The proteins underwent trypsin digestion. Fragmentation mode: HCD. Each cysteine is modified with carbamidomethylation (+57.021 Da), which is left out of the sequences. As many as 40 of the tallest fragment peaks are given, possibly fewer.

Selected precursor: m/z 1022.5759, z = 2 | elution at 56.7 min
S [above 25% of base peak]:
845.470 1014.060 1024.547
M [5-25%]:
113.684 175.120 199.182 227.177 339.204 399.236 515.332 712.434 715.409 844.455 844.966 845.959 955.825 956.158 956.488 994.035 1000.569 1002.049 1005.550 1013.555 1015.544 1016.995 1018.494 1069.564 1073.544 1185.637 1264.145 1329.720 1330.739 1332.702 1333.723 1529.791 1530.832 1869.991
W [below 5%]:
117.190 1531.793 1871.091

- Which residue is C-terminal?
  R, that is, arginine.

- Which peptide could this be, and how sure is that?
  LLETVRFPLMEAEVLQR, probability 0.99

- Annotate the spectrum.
  y1	175.120
a2	199.182
b2	227.177
y3-NH3	399.236
y4	515.332
b6	712.434
y6	715.409
y7	844.455
y14²⁺	844.966
y14²⁺+i	845.470
precursor-H2O²⁺	1013.555
precursor-NH3²⁺	1014.060
y10	1185.637
b11	1329.720
y11	1332.702
b13	1529.791
b16	1869.991

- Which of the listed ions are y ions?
  y1, y4, y6, y7, y10, y11 and y14.